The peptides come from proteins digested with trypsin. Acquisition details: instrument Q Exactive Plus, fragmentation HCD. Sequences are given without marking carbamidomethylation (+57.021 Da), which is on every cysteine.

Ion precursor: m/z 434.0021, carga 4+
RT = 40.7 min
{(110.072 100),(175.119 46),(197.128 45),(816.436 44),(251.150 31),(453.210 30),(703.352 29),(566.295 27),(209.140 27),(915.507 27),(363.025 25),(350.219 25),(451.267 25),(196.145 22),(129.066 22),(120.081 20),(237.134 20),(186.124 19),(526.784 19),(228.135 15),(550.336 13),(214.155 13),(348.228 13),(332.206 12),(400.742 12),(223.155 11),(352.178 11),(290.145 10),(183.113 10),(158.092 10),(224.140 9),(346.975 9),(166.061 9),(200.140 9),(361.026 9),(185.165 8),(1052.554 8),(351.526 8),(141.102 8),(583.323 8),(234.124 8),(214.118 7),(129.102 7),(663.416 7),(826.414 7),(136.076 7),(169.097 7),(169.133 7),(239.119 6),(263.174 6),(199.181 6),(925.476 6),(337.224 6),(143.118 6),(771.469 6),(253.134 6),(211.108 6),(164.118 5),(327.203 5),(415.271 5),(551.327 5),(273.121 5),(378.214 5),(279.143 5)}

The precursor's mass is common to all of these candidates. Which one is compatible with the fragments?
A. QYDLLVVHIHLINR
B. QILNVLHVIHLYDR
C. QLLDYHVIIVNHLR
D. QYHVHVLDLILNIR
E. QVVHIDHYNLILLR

QILNVLHVIHLYDR, candidate B. Match counts for b and y ions: 1 for A, 12 for B, 1 for C, 1 for D and 3 for E.

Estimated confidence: secure
Peaks accounted for: 110.072 = immonium H | 136.076 = immonium Y | 158.092 = y1-NH3 | 175.119 = y1 | 186.124 = internal NV-CO | 200.140 = internal LN-CO | 209.140 = internal HV-CO | 214.118 = internal NV | 214.155 = a2 | 223.155 = internal LH-CO | 224.140 = b2-H2O | 228.135 = internal LN | 237.134 = internal HV | 251.150 = internal LH | 273.121 = y2-NH3 | 290.145 = y2 | 327.203 = internal LNV | 337.224 = b3-H2O | 350.219 = internal VLH | 351.526 = y8+++ | 352.178 = y5++ | 400.742 = b7-H2O++ | 451.267 = b4-H2O | 453.210 = y3 | 526.784 = y8++ | 550.336 = b5-H2O | 551.327 = b5-NH3 | 566.295 = y4 | 583.323 = y9++ | 663.416 = b6-H2O | 703.352 = y5 | 816.436 = y6 | 915.507 = y7 | 1052.554 = y8